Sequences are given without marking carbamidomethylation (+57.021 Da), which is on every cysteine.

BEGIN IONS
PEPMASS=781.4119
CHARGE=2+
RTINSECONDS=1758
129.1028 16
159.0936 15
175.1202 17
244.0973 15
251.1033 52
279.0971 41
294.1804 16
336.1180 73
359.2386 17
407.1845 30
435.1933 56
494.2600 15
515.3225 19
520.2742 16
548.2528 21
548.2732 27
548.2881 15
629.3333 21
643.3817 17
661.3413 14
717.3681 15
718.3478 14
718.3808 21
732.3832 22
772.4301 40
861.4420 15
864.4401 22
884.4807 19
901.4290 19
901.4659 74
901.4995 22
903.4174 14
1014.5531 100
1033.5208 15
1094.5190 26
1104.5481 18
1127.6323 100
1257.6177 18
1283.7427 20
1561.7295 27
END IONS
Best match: DYGVLIEEQGVALR
Confidence in the match: 0.99
Molecular formula: C69H112N18O23
Calculated monoisotopic mass: 1560.8148 Da
Precursor mass error: -3.5 ppm
Explained intensity: 62%
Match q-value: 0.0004
Precursor neutral mass: 1560.809 Da
Residues the ladder does not order: D1-Y2, G10-V11, A12-L13
Fragment assignments:
y1 175.1202
a2 251.1033
b2 279.0971
b3 336.1180
y3 359.2386
b4 435.1933
y5 515.3225
a5 520.2742
b5 548.2732
y6 643.3817
y7 772.4301
b8-H2O 901.4290
y8 901.4659
y9 1014.5531
y10 1127.6323
b12-NH3 1257.6177
y12 1283.7427

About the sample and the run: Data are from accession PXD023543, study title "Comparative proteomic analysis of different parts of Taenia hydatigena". Derived from Taenia hydatigena. Peptides were generated by digestion with trypsin. MS/MS acquired on TripleTOF 5600.